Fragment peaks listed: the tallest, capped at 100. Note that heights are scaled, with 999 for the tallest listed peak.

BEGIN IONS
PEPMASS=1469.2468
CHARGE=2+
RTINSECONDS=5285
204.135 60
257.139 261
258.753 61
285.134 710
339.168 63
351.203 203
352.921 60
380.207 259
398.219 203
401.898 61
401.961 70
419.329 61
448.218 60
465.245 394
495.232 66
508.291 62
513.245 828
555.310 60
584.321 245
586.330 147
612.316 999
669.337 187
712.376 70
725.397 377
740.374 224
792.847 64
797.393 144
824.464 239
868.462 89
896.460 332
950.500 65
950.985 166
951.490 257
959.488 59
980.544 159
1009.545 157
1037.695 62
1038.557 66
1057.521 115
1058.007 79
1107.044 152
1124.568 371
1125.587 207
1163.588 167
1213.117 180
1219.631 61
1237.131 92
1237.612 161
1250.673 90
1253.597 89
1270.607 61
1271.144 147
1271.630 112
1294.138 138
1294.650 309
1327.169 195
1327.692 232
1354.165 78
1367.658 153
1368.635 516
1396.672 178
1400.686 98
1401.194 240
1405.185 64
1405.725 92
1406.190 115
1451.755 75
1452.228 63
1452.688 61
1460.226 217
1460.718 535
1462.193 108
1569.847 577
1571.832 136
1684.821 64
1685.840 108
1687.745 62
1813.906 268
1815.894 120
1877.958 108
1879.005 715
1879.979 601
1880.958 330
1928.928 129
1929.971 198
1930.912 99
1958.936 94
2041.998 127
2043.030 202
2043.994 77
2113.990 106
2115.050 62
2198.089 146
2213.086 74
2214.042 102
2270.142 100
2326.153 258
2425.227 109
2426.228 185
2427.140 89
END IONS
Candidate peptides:
1) HFIDVGAGVIDEDYRGNVGVVLFNFGK	99%
PTMs: none
Theoretical neutral mass: 2936.4821 Da
Protein match: Deoxyuridine 5'-triphosphate nucleotidohydrolase, mitochondrial (DUT, P33316)
Location: 180-206
Taxon: Homo sapiens
Residues the ladder does not order: Y14-R15, G16-V18, G19-V20, G26-K27
Annotation: 204.135 [y2], 257.139 [a2], 285.134 [b2], 351.203 [y3], 380.207 [b3-H2O], 398.219 [b3], 448.218 [y4-NH3], 465.245 [y4], 495.232 [b4-H2O], 513.245 [b4], 612.316 [b5], 669.337 [b6], 712.376 [a7], 725.397 [y6], 740.374 [b7], 797.393 [b8], 824.464 [y7], 868.462 [a9], 896.460 [b9], 980.544 [y9], 1009.545 [b10], 1057.521 [b20 2+], 1107.044 [b21 2+], 1124.568 [b11], 1163.588 [b22 2+], 1213.117 [y23 2+], 1237.131 [b23 2+], 1250.673 [y12], 1253.597 [b12], 1294.138 [b24 2+], 1294.650 [b24 2+ isotope], 1327.169 [y25 2+], 1367.658 [b25 2+], 1368.635 [b13], 1400.686 [y26 2+], 1401.194 [y26 2+ isotope], 1460.226 [precursor-H2O 2+], 1460.718 [precursor-NH3 2+], 1569.847 [y14], 1813.906 [y16], 1928.928 [y17], 2041.998 [y18], 2113.990 [b20], 2198.089 [y20], 2213.086 [b21], 2326.153 [b22], 2425.227 [y23], 2426.228 [y23 isotope]

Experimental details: Species of origin: Homo sapiens. The study asks which proteins interact with the previously uncharacterised protein CYYR1. HEK293 cells were transfected with GFP-CYYR1 or GFP alone, and lysates were purified on GFP-Trap resin and compared by label-free quantitative proteomics, with five biological replicates per condition. Conditions of this sample: strain: HEK293; material: cell lysate; extract: GFP-Trap affinity pull-down. Enzymatic digestion was performed using trypsin. Instrument: Q Exactive HF-X (fragmentation by HCD).